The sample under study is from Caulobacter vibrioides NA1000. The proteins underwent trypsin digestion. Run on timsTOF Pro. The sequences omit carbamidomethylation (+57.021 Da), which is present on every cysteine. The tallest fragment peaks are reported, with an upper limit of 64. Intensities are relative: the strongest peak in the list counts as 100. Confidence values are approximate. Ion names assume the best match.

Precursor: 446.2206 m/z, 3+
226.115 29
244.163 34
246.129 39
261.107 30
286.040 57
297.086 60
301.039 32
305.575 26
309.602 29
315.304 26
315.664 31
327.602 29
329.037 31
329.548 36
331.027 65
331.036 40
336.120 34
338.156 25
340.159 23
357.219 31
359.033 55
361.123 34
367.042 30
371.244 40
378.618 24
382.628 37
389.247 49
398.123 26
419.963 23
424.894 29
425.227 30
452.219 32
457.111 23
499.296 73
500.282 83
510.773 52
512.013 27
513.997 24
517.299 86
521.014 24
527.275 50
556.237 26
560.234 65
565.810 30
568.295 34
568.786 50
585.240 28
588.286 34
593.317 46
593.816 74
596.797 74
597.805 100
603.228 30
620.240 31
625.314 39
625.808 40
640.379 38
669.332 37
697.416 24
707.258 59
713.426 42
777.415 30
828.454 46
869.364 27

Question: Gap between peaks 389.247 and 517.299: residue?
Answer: The step is 128.052; glutamine (Q) has residue mass 128.059 and matches it.

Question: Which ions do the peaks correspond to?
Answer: 389.247 is y3 +TLR, 517.299 is y4 +Q, 777.415 is y6 +M(+15.99)I, 510.773 is y8 2+ +KD, 568.295 is y9 2+ +D, 596.797 is y10 2+ +G, 625.314 is y11 2+ +G, 560.234 is b6, 707.258 is b7 +M(+15.99), 371.244 is y3-H2O, 499.296 is y4-H2O, 500.282 is y4-NH3, 713.426 is y6-CH4SO, 828.454 is y7-CH4SO, 588.286 is y10-NH3 2+

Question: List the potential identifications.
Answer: SGGDKDM(+15.99)IQTLR
Confidence: near certain

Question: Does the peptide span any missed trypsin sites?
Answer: Missed sites: 1, after K5.

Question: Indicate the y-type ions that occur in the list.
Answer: y3, y4, y6, y8, y9, y10 and y11.

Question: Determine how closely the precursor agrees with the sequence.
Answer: The error is -4.0 ppm, given a calculated m/z of 446.2224.

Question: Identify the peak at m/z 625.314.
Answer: At m/z 625.314: y11 2+, corresponding to the last 11 residues (GGDKDMIQTLR), charge 2+.